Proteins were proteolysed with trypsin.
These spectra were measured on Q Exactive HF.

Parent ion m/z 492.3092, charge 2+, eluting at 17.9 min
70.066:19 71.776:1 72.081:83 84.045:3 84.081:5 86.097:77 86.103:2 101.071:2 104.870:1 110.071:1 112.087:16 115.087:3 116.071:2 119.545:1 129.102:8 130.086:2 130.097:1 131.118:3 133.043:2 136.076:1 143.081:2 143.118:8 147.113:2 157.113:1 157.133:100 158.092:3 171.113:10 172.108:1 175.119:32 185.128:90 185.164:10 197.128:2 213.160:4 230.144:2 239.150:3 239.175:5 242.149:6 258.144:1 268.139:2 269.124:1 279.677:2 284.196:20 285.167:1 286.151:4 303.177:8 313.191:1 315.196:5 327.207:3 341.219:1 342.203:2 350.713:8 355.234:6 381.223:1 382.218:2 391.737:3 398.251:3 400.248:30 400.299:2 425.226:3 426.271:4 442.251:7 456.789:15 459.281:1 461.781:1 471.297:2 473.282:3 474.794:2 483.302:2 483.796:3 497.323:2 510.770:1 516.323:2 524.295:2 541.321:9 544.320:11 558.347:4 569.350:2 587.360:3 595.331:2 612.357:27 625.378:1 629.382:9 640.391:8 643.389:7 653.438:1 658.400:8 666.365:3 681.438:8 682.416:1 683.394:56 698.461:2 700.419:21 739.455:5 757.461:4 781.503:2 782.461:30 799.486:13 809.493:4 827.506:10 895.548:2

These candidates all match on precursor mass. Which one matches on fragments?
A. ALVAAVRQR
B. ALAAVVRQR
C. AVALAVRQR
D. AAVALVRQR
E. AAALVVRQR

The answer is A. Matched b and y fragment ions: 19 for A, 14 for B, 15 for C, 13 for D and 12 for E.

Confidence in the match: 0.99
Ion assignments:
* 175.12 = y1
* 303.18 = y2
* 459.28 = y3
* 558.35 = y4
* 279.68 = y4^2
* 629.38 = y5
* 315.20 = y5^2
* 700.42 = y6
* 350.71 = y6^2
* 799.49 = y7
* 400.25 = y7^2
* 456.79 = y8^2
* 185.13 = b2
* 284.20 = b3
* 355.23 = b4
* 426.27 = b5
* 681.44 = b7
* 341.22 = b7^2
* 809.49 = b8
* 158.09 = y1-17
* 285.17 = y2-18
* 286.15 = y2-17
* 442.25 = y3-17
* 541.32 = y4-17
* 612.36 = y5-17
* 683.39 = y6-17
* 342.20 = y6-17^2
* 782.46 = y7-17
* 391.74 = y7-17^2
* 895.55 = y8-17
* 157.13 = a2
* 781.50 = a8
* 483.30 = precursor-18^2
* 483.80 = precursor-17^2
* 115.09 = int. AA-28
* 143.08 = int. AA
* 143.12 = int. VA-28
* 171.11 = int. VA
* 185.16 = int. LV-28
* 213.16 = int. LV
* 242.15 = int. VAA
* 398.25 = int. AAVR
* 72.08 = immonium V
* 84.05 = immonium Q-17
* 86.10 = immonium L/I
* 101.07 = immonium Q
* 112.09 = immonium R-17